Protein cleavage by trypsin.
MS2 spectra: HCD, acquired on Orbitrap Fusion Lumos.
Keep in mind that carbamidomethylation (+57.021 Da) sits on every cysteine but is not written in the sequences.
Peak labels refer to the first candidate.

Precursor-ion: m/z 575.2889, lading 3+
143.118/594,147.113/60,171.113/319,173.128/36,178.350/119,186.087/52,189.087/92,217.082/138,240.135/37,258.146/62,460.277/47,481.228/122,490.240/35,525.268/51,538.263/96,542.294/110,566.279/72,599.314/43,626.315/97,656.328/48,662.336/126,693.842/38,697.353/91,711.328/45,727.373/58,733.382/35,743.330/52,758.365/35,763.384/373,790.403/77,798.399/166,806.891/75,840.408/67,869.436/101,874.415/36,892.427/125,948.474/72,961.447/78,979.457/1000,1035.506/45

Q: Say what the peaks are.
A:
y1 147.11
y5 525.27
y6 626.32
y7 697.35
y8 798.40
y9 869.44
b5 542.29
b6 599.31
b7 727.37

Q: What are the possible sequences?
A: KNDALGQQATATTGGYK
Conf.: good, 90%

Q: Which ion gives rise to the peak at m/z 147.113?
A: m/z 147.113: y1, the last residue (K), charge 1+.

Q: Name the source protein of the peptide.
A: Nicalin (At3g44330, A0A654FDL4), residues 172 to 188; the same sequence is also encoded elsewhere (other genes: 3).

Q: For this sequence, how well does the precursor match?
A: The theoretical value, m/z 575.2918, yields a relative error of -5.1 ppm.

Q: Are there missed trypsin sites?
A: Uncut after K1; total 1.